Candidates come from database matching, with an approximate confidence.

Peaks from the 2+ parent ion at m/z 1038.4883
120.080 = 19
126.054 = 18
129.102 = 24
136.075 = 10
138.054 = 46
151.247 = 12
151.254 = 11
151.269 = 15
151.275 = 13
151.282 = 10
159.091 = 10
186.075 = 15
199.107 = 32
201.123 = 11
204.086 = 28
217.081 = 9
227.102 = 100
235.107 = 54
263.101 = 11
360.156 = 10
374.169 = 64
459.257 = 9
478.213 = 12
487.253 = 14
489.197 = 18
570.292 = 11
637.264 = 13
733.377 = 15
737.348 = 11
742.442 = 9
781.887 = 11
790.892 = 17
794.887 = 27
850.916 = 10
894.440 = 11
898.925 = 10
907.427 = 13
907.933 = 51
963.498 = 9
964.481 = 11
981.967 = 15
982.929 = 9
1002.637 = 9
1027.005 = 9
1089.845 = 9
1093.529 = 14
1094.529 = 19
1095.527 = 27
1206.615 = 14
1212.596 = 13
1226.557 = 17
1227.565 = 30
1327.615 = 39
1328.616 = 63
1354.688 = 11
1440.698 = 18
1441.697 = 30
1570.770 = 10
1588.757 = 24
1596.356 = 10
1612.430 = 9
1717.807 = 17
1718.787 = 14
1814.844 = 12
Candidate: DFPEFLTMMARKMKDTD (very strong)
PTMs: none; Chemical formula: C90H142N22O28S3; Precursor mass error: +4.5 ppm; Matched intensity: 31%; Bond coverage: 10 of 16; Taxon: Homo sapiens; Neutral mass: 2074.962 Da
Peaks accounted for: imm. F at 120.08; y2-H2O at 217.08; a2 at 235.11; b2 at 263.10; b3 at 360.16; int FPE at 374.17; y4 at 478.21; int PEFL at 487.25; b4 at 489.20; y6 at 737.35; y15-NH3 2+ at 898.93; y15 2+ at 907.43; y8 at 964.48; y9 at 1095.53; y10 at 1226.56; y11 at 1327.62; y12 at 1440.70; y12 isotope at 1441.70

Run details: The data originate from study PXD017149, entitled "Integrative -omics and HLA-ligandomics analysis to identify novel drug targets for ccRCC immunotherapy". Derived from Homo sapiens. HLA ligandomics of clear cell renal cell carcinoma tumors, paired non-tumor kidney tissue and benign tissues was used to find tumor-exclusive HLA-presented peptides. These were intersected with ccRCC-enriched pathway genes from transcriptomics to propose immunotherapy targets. Recorded for this sample: material: tumor tissue; clinical group: clear cell renal cell carcinoma; extract: HLA class II peptides (Tü39 and L243 immunoprecipitation). Digestion: none; peptides measured without protease treatment. The fragmentation method was HCD, and the measurements were made on LTQ Orbitrap.